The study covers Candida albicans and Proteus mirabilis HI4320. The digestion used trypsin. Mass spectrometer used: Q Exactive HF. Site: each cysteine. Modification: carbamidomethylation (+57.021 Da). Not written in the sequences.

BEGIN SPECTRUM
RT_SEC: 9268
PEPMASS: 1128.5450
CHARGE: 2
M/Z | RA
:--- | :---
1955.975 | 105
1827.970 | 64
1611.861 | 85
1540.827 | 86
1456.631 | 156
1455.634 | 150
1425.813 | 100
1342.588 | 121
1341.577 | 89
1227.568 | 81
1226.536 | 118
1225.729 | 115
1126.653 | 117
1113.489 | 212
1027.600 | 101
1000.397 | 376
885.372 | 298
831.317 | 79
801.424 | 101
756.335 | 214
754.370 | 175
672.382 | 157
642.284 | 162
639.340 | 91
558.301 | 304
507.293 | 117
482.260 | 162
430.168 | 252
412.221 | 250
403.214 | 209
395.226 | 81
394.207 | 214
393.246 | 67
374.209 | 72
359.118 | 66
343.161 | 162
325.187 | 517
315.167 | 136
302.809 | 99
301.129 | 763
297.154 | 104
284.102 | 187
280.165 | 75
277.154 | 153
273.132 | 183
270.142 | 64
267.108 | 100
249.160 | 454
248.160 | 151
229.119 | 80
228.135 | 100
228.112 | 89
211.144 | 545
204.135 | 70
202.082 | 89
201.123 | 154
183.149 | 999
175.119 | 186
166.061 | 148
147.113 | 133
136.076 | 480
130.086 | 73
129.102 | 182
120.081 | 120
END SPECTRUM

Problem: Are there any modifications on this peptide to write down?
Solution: Nope.

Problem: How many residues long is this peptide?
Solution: The peptide has 19 residues.

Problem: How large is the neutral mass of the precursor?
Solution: 2255.075 Da [(m/z − 1.00728) × 2].

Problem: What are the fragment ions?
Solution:
y1+ 147.113
y2+ 248.160
y3+ 395.226
y4+ 482.260
y5+ 642.284
y6+ 756.335
y7+ 885.372
y8+ 1000.397
y9+ 1113.489
y11+ 1341.577
y12+ 1455.634
b2+ 277.154
b3+ 374.209
y1-H2O+ 129.102
y1-NH3+ 130.086
a2+ 249.160
INS-H2O internal 297.154
INS internal 315.167
PIN internal 325.187
LND internal 343.161
DEN internal 359.118
PINS internal 412.221
PINSLN internal 639.340
immonium F 120.081
immonium Y 136.076
y11+ 13C 1342.588
y12+ 13C 1456.631

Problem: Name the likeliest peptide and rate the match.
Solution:
- YIPINSLNDLIDENCSFTK (prob. 99%)
Likely also present: YHENTADAEVVLIEGLVPMR, charge 2, m/z 1128.57; its peaks: y1+ 175.119, b2+ 301.129, y3+ 403.214, b3+ 430.168, y6+ 672.382, y7+ 801.424, y9+ 1027.600, y11+ 1225.729, y13+ 1425.813, y14+ 1540.827